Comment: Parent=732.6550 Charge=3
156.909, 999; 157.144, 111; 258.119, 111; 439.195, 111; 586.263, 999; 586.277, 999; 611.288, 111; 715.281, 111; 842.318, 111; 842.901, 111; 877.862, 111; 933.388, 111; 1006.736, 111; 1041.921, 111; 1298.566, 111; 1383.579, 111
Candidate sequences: {"LAEQAERYEEM(diox)VEYM(ox)EK": "35%", "anything else": "65%"}
Fragment ions: 586.263 [y4], 715.281 [y5], 842.318 [y12++], 877.862 [y13++], 933.388 [y14-NH3++], 1041.921 [y16++]

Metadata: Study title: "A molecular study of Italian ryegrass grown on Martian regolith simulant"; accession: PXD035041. Biological source: Lolium multiflorum. Sample details: material: root. The protease here was trypsin. Which instrument? TripleTOF 6600.